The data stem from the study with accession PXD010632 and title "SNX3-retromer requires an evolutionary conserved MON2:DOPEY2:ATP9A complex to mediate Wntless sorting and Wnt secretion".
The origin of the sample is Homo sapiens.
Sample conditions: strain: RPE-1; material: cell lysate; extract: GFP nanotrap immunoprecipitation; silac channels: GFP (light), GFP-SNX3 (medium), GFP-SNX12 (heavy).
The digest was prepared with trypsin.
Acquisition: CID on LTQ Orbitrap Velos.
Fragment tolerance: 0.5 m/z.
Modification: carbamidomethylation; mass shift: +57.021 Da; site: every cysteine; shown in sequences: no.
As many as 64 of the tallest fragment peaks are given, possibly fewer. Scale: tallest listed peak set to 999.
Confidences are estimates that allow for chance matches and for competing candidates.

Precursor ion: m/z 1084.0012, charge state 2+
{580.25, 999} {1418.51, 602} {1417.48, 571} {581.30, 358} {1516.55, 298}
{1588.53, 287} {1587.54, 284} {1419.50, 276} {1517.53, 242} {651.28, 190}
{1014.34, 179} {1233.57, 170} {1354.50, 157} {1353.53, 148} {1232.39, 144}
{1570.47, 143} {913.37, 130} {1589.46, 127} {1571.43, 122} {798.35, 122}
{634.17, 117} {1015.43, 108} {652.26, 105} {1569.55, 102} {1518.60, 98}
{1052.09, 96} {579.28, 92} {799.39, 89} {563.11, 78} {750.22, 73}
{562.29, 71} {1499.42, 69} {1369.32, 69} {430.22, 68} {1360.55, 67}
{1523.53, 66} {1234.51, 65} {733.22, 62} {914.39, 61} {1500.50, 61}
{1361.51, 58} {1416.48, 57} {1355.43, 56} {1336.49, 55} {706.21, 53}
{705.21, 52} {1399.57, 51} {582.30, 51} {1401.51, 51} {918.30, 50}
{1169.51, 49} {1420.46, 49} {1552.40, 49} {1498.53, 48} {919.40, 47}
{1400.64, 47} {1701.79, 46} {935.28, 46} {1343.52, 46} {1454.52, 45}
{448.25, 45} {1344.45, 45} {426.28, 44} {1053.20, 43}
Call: YAACNAVGQM(+15.99)ATDFAPGFQK(+4.03)
Reliability: confident
Other contenders: -
Modifications: oxidation on M10 and a SILAC label on K20
Molecular formula: C94H135[2H]4N25O30S2
Calculated monoisotopic mass: 2165.9812 Da
Precursor error: +3.1 ppm
Intensity explained: 64%
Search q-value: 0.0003
Protein: Importin-5 (IPO5, O00410)
Organism: Homo sapiens
Measured neutral mass: 2165.988 Da
Stretches of unproven order: Y1-C4, N5-V7, M10-A11, F14-A15, P16-G17, F18-K20
Ions assigned: 580.25 y(5)+; 1418.51 y(13)+ M+1; 1417.48 y(13)+; 581.30 y(5)+ M+1; 1516.55 b(14)+ or y(14)+; 1587.54 b(15)+ or y(15)+; 651.28 y(6)+ or b(6)+; 1014.34 y(9)+; 1232.39 y(11)+; 1570.47 b(15)-NH3+; 913.37 y(8)+; 1571.43 b(15)-NH3+ M+1; 798.35 y(7)+; 634.17 b(6)-NH3+; 1015.43 y(9)+ M+1; 1569.55 b(15)-H2O+; 563.11 b(5)-NH3+; 750.22 b(7)+; 1369.32 b(13)+; 1360.55 y(12)+; 733.22 b(7)-NH3+; 914.39 y(8)+ M+1; 1361.51 y(12)+ M+1; 1399.57 y(13)-H2O+; 918.30 b(9)-NH3+; 1701.79 y(16)+; 935.28 b(9)+; 1343.52 y(12)-NH3+; 448.25 b(4)-H2O+; 1344.45 y(12)-NH3+ M+1; 426.28 y(3)+